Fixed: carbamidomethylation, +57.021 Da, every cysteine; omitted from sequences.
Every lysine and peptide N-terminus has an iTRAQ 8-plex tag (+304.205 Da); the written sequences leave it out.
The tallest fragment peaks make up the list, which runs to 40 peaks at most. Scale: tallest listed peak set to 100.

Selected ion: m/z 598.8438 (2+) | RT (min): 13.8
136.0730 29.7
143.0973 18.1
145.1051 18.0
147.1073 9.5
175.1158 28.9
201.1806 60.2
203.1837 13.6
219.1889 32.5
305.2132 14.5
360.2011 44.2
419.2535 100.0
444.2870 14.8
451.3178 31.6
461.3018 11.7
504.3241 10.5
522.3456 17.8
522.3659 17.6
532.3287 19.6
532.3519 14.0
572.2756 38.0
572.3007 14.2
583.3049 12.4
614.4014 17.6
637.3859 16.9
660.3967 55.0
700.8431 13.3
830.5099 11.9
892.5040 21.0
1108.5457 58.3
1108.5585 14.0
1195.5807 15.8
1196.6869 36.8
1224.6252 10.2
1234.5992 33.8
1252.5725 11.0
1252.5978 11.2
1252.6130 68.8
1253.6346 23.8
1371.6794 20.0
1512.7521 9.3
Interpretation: YDVIVQR (strong)
Mods: only the fixed ones
Matched intensity: 14%
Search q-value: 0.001
Neutral mass: 1195.673 Da
Fragment ions:
mz,ion
1196.6869,prec+
136.0730,Y immonium
175.1158,y1+
614.4014,y5+
305.2132,tag ion
583.3049,b2+
Probably mixed in: RPSSSSSDSGFLLQDAK/4 at m/z 598.32, with y1+ 451.3178, y3+ 637.3859, b8+ 1108.5585, b9+ 1195.5807, b10+ 1252.6130, b12+ 1512.7521

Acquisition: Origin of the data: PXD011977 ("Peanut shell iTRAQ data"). Organism(s): Arachis hypogaea. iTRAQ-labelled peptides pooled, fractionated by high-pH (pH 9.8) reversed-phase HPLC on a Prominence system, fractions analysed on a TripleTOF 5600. Sample conditions: run type: fraction series; material: shell; extract: high-pH reversed-phase peptide fraction; itraq channels: mixed treatment conditions. Protease: trypsin. Instrument used: TripleTOF 5600.